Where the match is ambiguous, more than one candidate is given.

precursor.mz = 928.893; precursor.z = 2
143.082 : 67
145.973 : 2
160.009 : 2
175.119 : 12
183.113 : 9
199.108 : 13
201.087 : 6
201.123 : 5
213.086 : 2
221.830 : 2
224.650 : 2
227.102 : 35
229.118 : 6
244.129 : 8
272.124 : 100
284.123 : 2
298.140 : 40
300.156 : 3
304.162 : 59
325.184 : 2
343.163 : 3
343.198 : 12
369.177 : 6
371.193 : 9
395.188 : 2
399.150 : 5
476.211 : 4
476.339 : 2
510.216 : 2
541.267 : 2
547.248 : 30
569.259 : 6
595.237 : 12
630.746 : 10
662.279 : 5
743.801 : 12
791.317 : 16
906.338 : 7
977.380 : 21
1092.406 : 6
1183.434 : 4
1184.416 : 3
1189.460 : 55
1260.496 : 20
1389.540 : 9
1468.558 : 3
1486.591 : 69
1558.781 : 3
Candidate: AAEVPEAPDADEDAGDER (very strong)
PTMs: none
Molecular formula: C74H113N21O35
Calculated monoisotopic mass: 1855.7708 Da
Explained intensity: 93%
Bond coverage: 15 of 17
Protein: Uncharacterized protein (PTSG_04319, F2U875)
Residues: 497-514
Precursor neutral mass: 1855.771 Da
Order not fixed by the main ion series: G15-D16
Matched peaks: 143.082 = b2 | 175.119 = y1 | 199.108 = internal PE-CO | 201.087 = internal AE | 201.123 = internal EV-CO | 213.086 = internal PD | 227.102 = internal PE | 229.118 = internal EV | 244.129 = a3 | 272.124 = b3 | 284.123 = internal APD | 298.140 = internal PEA | 300.156 = internal AEV | 304.162 = y2 | 343.198 = a4 | 371.193 = b4 | 399.150 = internal PDAD | 476.211 = y4 | 510.216 = internal PEAPD | 547.248 = y5 | 595.237 = y11²⁺ | 630.746 = y12²⁺ | 662.279 = y6 | 743.801 = y14²⁺ | 791.317 = y7 | 906.338 = y8 | 977.380 = y9 | 1092.406 = y10 | 1189.460 = y11 | 1260.496 = y12 | 1389.540 = y13 | 1486.591 = y14

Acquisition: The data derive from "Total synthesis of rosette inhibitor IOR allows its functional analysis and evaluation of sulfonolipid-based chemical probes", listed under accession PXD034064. The digestion used trypsin.